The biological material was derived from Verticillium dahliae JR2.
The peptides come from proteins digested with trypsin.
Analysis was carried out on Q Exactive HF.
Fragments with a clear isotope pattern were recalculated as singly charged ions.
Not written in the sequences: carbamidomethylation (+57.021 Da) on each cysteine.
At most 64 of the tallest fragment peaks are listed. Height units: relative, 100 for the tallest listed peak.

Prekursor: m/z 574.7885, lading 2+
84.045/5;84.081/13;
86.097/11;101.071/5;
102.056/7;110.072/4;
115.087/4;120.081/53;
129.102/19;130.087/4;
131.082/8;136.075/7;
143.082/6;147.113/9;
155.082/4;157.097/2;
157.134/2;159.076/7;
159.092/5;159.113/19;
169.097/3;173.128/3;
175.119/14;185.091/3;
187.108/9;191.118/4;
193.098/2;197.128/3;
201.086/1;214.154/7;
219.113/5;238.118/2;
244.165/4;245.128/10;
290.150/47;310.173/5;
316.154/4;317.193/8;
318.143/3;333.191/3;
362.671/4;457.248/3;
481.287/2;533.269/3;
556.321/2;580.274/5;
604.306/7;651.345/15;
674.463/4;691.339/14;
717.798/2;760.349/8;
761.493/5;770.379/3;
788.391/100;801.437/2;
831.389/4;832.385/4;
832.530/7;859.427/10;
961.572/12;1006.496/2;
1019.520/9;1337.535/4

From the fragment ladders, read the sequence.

The neutral mass of the precursor (m/z 574.7885, 2+) is 1147.562 Da.

Reading from the C-terminal end, the y series starts at water plus a proton (19.018):
y1 175.119: +156.101 = R
y3 317.193: +142.074 = a gap consistent with A + A
y5 533.269: +216.076 = a gap that may be D + T, or E + S (this step gives no order)
y6 604.306: +71.037 = A
y7 691.339: +87.033 = S
y8 788.391: +97.052 = P
y9 859.427: +71.036 = A
y10 1006.496: +147.069 = F
Spacing between the final y ion and MH+: 142.07 = a gap consistent with A + A

b ions read from the N-terminal end; the starting point is a proton (1.007):
b2 143.082: +142.075 = a gap consistent with A + A
b3 290.150: +147.068 = F
b? 832.385: +542.235 = residues left unassigned
(MH+ - H2O) less the final b ion: 298.17 = residues left unassigned

From these steps alone: [142.075]FAPSA[216.076][142.074]R.

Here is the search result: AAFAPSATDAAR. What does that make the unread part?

The gap of 142.075 is AA, calculated 142.074.
The gap of 216.076 is TD, calculated 216.075.
The gap of 142.074 is AA, calculated 142.074.
The whole peptide comes to 1147.562 Da, against 1147.562 measured.

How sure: 99%
Peak identities: 115.087: a2 | 120.081: F immonium | 131.082: int SA-CO | 143.082: b2 | 157.097: int PS-CO | 159.076: int SA | 169.097: int AP | 175.119: y1 | 185.091: int PS | 191.118: int AF-CO | 219.113: int AF | 290.150: b3 | 317.193: y3 | 533.269: y5 | 604.306: y6 | 691.339: y7 | 770.379: y8-H2O | 788.391: y8 | 832.385: b9 | 859.427: y9 | 1006.496: y10